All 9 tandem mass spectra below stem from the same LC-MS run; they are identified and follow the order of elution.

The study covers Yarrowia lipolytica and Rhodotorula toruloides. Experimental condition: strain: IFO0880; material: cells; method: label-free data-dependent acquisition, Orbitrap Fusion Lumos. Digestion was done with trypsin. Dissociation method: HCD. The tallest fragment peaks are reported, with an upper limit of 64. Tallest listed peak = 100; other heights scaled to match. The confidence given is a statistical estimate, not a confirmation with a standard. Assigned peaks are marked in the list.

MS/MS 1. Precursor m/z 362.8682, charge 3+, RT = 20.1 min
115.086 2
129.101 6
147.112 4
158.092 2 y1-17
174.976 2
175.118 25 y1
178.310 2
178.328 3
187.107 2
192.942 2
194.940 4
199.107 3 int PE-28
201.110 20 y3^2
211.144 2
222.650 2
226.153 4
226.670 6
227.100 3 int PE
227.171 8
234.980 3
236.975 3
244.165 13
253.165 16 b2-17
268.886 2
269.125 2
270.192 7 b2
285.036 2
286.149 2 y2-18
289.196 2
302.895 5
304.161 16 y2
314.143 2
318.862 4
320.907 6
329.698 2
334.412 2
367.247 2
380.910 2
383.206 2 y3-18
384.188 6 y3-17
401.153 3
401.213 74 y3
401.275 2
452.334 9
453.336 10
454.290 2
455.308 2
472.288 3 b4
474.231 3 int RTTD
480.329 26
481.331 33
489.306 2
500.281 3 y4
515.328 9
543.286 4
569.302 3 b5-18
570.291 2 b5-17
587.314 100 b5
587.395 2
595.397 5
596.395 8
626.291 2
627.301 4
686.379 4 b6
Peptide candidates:
  IRTTDVPER, 0.99
PTMs: none | Error: -0.1 ppm | Bond coverage: 6 of 8

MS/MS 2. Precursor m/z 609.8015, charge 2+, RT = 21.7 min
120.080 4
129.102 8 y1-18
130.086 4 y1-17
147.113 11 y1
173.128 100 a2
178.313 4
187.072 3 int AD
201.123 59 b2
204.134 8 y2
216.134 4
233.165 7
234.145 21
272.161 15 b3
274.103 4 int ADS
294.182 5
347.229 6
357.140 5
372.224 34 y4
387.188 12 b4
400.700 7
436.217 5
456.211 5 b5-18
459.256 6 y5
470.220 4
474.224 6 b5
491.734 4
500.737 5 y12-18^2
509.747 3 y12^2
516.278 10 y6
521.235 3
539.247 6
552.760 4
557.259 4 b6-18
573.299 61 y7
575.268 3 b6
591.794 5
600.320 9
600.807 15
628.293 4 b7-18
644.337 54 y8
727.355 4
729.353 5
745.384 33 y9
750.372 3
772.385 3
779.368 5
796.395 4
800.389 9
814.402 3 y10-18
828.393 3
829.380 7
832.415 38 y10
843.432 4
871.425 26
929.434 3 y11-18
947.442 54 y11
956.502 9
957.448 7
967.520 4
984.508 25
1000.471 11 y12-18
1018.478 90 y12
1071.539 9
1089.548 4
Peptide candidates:
  SLADSTAGGSPAGK, 0.99
PTMs: none | Error: -0.3 ppm | Bond coverage: 11 of 13
Likely also present: RLSEENAALSK (2+, m/z 609.33): y2 234.145 | y3 347.229 | b6 729.353 | b7 800.389 | b8 871.425 | b9 984.508 | b10 1071.539

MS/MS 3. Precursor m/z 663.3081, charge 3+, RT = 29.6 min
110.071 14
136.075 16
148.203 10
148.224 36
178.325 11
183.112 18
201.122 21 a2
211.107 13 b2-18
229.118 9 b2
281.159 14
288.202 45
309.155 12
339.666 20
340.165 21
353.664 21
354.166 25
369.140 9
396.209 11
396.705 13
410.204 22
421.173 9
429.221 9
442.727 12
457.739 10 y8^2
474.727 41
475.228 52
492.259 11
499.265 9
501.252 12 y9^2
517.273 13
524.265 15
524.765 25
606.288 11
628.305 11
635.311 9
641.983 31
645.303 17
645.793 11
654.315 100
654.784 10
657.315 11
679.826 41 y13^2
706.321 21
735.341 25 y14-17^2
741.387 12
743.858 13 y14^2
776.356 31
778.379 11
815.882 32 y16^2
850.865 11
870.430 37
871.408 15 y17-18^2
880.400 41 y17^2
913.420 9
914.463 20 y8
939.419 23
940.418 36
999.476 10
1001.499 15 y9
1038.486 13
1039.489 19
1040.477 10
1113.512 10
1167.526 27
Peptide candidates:
  EVEGSQGGGWSPNAAEREK, 0.90
PTMs: none | Error: -0.3 ppm | Bond coverage: 6 of 18

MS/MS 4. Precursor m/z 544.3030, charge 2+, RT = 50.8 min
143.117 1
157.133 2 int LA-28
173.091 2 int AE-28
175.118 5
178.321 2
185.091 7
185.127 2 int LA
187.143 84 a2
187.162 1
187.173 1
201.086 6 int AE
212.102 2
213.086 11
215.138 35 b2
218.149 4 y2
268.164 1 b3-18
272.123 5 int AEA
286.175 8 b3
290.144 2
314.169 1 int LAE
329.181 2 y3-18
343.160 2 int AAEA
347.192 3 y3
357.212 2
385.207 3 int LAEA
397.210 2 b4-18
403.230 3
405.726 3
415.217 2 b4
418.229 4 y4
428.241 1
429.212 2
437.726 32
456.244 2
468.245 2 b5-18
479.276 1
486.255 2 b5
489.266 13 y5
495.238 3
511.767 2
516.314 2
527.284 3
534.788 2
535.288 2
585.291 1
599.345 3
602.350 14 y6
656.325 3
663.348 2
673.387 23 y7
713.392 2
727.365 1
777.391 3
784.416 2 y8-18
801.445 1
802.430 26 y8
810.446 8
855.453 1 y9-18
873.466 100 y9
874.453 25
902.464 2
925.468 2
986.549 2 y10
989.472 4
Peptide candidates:
  TLAEAIAAEAK, 0.99
PTMs: none | Error: -0.6 ppm | Bond coverage: 9 of 10

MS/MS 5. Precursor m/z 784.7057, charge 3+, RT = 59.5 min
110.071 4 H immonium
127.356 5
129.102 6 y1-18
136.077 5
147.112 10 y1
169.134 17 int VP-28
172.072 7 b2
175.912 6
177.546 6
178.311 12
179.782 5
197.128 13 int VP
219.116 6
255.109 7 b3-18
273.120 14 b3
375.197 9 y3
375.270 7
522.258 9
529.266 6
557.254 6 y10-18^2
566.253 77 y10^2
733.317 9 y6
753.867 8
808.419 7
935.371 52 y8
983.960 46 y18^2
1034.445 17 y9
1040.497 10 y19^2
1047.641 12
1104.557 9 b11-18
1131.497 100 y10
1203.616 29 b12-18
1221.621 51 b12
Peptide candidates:
  GNTIGNIVHESVPVSDNEDNNK, 0.90
PTMs: none | Error: -1.6 ppm | Bond coverage: 9 of 21

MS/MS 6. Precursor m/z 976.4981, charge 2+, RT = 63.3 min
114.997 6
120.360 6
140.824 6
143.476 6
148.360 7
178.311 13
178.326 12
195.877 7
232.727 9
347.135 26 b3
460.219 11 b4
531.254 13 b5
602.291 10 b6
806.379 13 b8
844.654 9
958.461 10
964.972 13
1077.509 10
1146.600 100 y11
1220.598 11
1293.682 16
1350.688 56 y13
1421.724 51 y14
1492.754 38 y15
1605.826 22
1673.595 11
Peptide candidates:
  M[Oxidation]AQLAAGFPTTSSIATVNR, 0.90
PTMs: oxidation on M1 | Error: -0.9 ppm | Bond coverage: 5 of 18

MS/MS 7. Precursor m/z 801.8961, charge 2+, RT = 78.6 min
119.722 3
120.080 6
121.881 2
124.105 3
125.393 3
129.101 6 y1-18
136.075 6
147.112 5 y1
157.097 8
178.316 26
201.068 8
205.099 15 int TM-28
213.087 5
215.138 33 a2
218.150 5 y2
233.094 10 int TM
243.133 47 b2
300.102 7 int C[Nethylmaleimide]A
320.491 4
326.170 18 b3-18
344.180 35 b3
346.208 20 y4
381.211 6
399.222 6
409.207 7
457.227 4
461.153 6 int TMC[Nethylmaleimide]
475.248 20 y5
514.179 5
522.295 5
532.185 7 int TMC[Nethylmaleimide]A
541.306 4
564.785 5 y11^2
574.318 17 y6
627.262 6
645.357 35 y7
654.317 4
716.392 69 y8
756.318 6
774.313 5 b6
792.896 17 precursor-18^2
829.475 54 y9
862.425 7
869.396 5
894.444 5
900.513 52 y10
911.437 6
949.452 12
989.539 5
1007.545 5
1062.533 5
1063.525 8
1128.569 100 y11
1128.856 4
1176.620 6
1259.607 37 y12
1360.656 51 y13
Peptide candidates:
  LETMC[Nethylmaleimide]ALAAVEGAAK, 0.99
PTMs: N-ethylmaleimide on C5 | Error: -1.0 ppm | Bond coverage: 12 of 14

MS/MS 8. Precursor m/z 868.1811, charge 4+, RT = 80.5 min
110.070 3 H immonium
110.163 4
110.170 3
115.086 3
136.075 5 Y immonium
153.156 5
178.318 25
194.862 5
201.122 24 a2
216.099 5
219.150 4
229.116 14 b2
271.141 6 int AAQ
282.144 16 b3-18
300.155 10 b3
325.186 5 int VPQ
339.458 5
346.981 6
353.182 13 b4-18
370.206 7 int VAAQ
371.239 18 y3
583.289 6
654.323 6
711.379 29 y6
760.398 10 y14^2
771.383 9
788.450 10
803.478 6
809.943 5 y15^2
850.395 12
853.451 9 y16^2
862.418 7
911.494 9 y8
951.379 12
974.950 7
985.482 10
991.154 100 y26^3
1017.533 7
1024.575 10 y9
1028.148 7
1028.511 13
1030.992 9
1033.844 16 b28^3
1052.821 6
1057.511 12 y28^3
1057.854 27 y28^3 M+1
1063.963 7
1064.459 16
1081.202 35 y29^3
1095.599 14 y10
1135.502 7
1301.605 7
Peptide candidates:
  EVAAQPEESRDELYFSVVGMHALTVPQDPVR, 0.90
PTMs: none | Error: -0.9 ppm | Bond coverage: 11 of 30

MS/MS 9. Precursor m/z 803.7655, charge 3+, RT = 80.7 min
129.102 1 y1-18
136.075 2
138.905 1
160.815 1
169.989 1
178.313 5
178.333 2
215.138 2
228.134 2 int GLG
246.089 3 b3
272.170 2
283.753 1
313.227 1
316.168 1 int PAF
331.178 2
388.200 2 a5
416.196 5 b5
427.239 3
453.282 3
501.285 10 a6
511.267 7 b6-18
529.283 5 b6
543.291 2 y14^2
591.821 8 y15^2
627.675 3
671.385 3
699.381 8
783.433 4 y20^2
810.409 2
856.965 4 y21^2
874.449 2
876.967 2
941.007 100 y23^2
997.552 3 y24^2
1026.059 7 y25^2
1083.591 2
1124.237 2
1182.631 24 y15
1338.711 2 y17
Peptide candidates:
  GMGLGIPAFGGLGVPGAGGGAAGGAGVRK, 0.90
PTMs: none | Error: -0.0 ppm | Bond coverage: 9 of 28 | Organism: Rhodotorula toruloides